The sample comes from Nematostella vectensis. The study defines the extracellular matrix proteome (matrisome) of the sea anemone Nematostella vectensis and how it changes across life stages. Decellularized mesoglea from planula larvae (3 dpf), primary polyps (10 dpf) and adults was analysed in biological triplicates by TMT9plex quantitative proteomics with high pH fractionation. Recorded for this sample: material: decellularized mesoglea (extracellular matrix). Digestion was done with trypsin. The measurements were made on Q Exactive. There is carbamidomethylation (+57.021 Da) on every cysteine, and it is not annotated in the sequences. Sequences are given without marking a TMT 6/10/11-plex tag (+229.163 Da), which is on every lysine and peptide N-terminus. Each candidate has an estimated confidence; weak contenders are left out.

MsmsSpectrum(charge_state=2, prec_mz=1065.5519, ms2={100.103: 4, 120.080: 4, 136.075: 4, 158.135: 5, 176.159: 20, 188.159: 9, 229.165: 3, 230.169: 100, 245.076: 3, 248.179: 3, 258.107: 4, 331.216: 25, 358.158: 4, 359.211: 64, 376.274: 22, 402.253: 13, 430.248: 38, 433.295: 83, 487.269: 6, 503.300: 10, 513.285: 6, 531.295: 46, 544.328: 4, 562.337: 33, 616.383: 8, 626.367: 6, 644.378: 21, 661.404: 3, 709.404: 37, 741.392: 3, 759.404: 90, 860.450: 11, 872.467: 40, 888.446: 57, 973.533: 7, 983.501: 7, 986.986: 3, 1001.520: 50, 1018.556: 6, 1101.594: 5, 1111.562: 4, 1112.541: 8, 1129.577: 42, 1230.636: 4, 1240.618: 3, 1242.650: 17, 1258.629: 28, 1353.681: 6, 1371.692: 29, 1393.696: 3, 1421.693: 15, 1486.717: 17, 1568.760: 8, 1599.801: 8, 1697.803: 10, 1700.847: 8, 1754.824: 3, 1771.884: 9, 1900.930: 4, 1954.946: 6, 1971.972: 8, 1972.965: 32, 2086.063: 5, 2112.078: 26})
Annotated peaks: Imm-F = 120.08, Imm-Y = 136.08, whole tag = 230.17, internal DE = 245.08, internal QE = 258.11, a1 = 331.22, internal LDE = 358.16, b1 = 359.21, y1 = 376.27, a2 = 402.25, b2 = 430.25, y2 = 433.30, a3 = 503.30, b3-H2O = 513.29, b3 = 531.30, y3-H2O = 544.33, y3 = 562.34, a4 = 616.38, b4-H2O = 626.37, b4 = 644.38, y4 = 709.40, b5-H2O = 741.39, b5 = 759.40, a6 = 860.45, y5 = 872.47, b6 = 888.45, y6-H2O = 983.50, a8 = 1101.59, y7-NH3 = 1112.54, b8 = 1129.58, a9 = 1230.64, b9-H2O = 1240.62, y8 = 1242.65, b9 = 1258.63, y9-H2O = 1353.68, y9 = 1371.69, a10 = 1393.70, b10 = 1421.69, y10 = 1486.72, b11 = 1568.76, y11 = 1599.80, b12 = 1697.80, y12 = 1700.85, b13 = 1754.82, y13 = 1771.88
Sequence: EATLDELQEYFEGK
Confidence: near certain
Could also be: nothing close
Modified residues: only the fixed ones
Formula: C90[13C]8H150N18[15N]2O32
Monoisotopic mass: 2129.0934 Da
Mass error: -2.0 ppm
Intensity explained: 82%
Protein match: Uncharacterized protein (NEMVEDRAFT_v1g236578, A7RRT7)
Taxon: Nematostella vectensis
Precursor neutral mass: 2129.089 Da
Stretches of unproven order: L7-Q8